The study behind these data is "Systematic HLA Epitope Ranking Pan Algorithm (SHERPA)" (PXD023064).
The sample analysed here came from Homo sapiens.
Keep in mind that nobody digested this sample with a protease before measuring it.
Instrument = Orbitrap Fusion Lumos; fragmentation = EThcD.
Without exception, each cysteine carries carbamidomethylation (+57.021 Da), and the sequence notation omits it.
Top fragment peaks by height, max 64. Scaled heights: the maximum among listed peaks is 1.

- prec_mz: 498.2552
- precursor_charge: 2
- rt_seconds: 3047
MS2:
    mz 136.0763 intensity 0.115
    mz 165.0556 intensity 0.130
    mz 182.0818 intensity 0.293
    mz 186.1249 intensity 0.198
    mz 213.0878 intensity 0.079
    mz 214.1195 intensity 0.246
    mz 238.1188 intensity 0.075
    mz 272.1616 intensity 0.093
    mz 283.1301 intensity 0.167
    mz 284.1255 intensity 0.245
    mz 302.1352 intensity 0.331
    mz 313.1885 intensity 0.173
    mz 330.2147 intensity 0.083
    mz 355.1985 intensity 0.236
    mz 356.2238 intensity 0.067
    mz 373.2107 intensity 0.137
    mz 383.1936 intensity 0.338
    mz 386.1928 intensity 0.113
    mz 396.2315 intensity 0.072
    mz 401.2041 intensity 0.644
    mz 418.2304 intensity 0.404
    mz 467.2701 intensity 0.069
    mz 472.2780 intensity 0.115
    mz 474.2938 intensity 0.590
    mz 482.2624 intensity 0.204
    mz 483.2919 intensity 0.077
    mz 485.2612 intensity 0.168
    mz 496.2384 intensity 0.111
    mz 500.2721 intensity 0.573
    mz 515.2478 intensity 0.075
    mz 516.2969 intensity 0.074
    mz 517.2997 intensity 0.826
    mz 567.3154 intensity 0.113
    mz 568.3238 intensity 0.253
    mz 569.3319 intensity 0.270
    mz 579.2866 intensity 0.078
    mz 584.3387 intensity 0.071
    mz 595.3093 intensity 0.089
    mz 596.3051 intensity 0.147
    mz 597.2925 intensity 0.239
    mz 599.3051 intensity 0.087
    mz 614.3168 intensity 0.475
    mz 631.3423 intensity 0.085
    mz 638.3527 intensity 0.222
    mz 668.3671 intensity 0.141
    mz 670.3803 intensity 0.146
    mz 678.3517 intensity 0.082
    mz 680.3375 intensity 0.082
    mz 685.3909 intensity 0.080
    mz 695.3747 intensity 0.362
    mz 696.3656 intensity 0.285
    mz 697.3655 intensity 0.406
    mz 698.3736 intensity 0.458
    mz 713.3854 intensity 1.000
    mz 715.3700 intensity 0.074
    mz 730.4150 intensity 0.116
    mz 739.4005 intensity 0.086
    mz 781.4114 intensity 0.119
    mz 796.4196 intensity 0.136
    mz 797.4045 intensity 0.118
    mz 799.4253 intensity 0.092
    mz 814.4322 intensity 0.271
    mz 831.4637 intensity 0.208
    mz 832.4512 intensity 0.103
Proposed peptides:
* ETAVVNVTY (prob. 0.99)
Molecular formula: C44H70N10O16
Theoretical neutral mass: 994.4971 Da
Mass error: -1.3 ppm
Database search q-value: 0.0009
Observed mass: 994.496 Da
Order not shown by the fragments: E1-A3
Ion assignments: y1 +Y (182.0818) | y2 +T (283.1301) | y4 +NV (496.2384) | y5 +V (595.3093) | z5 (579.2866) | b3 +ETA (302.1352) | b4 +V (401.2041) | b5 +V (500.2721) | b6 +N (614.3168) | b7 +V (713.3854) | b8 +T (814.4322) | c4 (418.2304) | c5 +V (517.2997) | c6 +N (631.3423) | c7 +V (730.4150) | c8 +T (831.4637) | b2-H2O (213.0878) | b3-H2O (284.1255) | b4-H2O (383.1936) | b5-H2O (482.2624) | b6-H2O (596.3051) | b6-NH3 (597.2925) | b7-H2O (695.3747) | b7-NH3 (696.3656) | b8-H2O (796.4196) | b8-NH3 (797.4045) | a4 (373.2107) | a5 (472.2780) | a7 (685.3909) | int(VN-CO) (186.1249) | int(VN) (214.1195) | int(TAV) (272.1616) | int(VVN) (313.1885) | Imm-Y (136.0763)